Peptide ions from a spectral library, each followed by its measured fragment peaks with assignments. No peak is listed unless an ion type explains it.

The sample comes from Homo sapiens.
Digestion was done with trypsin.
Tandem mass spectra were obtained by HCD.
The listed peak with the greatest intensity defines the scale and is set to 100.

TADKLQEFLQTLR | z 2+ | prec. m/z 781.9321
120.08, 16 immonium F / 145.10, 12 a2 / 173.09, 12 b2 / 175.12, 31 y1 / 244.13, 36 int(DK)
288.12, 14 b3 / 288.20, 8 y2 / 357.22, 7 int(DKL) / 389.25, 14 y3 / 416.21, 9 b4
501.30, 6 a5 / 511.29, 28 b5-H2O / 529.30, 32 b5 / 630.40, 19 y5 / 638.38, 9 y10 2+
638.88, 10 y10 2+ isotope / 777.46, 43 y6 / 906.50, 45 y7 / 1016.55, 10 y8-H2O / 1017.54, 26 y8-NH3
1034.56, 100 y8 / 1147.65, 61 y9
Estimated confidence: high, 99%